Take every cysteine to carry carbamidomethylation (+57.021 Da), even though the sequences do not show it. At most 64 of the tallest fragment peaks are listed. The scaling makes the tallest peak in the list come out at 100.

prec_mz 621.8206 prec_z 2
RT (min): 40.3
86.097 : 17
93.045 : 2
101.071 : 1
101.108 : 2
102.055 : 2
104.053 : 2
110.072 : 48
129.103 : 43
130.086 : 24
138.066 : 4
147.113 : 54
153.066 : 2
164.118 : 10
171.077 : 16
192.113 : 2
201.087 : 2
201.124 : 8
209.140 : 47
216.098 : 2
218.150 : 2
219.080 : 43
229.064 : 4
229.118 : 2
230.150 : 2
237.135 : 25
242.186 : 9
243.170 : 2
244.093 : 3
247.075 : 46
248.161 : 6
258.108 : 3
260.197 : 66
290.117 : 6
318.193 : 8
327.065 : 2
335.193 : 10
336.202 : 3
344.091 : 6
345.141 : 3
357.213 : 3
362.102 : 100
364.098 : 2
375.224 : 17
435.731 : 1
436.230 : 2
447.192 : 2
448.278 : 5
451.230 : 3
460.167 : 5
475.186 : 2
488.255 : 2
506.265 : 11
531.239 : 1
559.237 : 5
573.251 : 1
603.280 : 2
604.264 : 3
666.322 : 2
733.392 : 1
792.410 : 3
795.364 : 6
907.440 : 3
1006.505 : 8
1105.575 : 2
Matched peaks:
ion	m/z
y_1	147.113
y_2	248.161
y_3	335.193
y_4	448.278
y_7	792.410
y_8	907.440
y_9	1006.505
y_10	1105.575
b_2	237.135
b_3	336.202
b_4	451.230
b_6	666.322
b_7	795.364
y_1-18	129.103
y_1-17	130.086
y_2-18	230.150
b_3-18	318.193
a_2	209.140
int. TNE	345.141
int. DTNE	460.167
imm L/I	86.097
imm K	101.108
imm E	102.055
imm H	110.072
What it could be:
- HVVDTNEISTK [very high]
Modified residues: none
Formula: C52H87N15O20
Monoisotopic mass: 1241.6252 Da
Precursor mass error: +1.2 ppm
Share of listed intensity explained: 45%
Bonds covered: 9 of 10
Neutral mass: 1241.627 Da
Order not fixed by the main ion series: T5-N6

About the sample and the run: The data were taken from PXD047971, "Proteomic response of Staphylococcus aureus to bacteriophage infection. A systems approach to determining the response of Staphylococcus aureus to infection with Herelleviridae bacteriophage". In terms of species, the sample is from Staphylococcus aureus. Conditions of this sample: strain: SA191REV (sequence type 239); material: cells; medium: LB. The protein sample was treated with trypsin for digestion. These spectra were measured on Q Exactive HF.